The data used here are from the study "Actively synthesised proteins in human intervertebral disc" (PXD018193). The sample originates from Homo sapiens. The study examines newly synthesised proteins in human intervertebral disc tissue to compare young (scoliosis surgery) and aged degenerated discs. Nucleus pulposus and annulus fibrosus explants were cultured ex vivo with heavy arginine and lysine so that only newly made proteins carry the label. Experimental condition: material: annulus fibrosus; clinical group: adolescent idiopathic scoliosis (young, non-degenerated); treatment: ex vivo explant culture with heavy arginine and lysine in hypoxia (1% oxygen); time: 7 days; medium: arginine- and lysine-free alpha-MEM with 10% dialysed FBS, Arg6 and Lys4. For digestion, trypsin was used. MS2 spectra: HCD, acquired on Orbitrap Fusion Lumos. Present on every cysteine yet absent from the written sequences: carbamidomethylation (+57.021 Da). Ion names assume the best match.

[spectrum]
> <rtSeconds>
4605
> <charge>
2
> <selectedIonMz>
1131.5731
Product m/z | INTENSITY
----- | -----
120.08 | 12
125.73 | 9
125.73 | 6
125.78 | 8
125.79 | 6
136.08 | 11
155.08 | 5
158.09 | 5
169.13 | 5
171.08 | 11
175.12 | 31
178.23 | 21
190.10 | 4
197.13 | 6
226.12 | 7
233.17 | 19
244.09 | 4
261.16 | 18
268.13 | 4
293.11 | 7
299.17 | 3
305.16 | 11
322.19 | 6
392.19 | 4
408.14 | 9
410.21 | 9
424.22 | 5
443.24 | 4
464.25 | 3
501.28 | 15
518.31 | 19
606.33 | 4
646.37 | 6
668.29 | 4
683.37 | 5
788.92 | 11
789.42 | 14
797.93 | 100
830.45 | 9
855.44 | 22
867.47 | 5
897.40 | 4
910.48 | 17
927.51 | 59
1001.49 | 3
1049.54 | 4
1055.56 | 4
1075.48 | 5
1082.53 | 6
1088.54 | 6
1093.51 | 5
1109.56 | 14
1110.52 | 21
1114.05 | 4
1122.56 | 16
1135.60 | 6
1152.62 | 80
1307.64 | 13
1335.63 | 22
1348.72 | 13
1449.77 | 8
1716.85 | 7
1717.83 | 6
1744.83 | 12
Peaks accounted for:
m/z 797.93: y14++
m/z 1152.62: y10+
m/z 927.51: y8+
m/z 175.12: y1+
m/z 855.44: y15++
m/z 1335.63: b11+
m/z 1110.52: b9+
m/z 233.17: a2+
m/z 518.31: y4+
m/z 261.16: b2+
m/z 910.48: y8-NH3+
m/z 1122.56: p-H2O++
m/z 501.28: y4-NH3+
m/z 789.42: y14-NH3++
m/z 1307.64: a11+
m/z 1348.72: y12-NH3+
m/z 1744.83: b15+
m/z 120.08: imm(F)
m/z 788.92: y14-H2O++
m/z 305.16: y2-NH3+
m/z 136.08: imm(Y)
m/z 830.45: y7+
m/z 408.14: internal YED
m/z 410.21: internal QPPS
m/z 1449.77: y13-NH3+
m/z 1716.85: a15+
m/z 226.12: internal PQ
m/z 293.11: internal YE
m/z 322.19: y2+
m/z 1135.60: y10-NH3+
m/z 197.13: internal PV
m/z 1082.53: a9+
m/z 646.37: y5+
m/z 1093.51: b9-NH3+
m/z 158.09: y1-NH3+
m/z 424.22: b3+
m/z 169.13: internal PV-CO
m/z 683.37: y12++
m/z 244.09: internal DQ
m/z 606.33: internal PPSQPV
m/z 897.40: b7+
m/z 443.24: internal QTGR
m/z 668.29: b5+
m/z 1055.56: y9+
m/z 1001.49: y17++
Assignment: FLYEDQTGRPQPPSQPVFR
P(correct): 0.99
Modifications: none | Formula: C103H152N28O30 | Monoisotopic mass: 2261.1229 Da | Precursor error: +3.9 ppm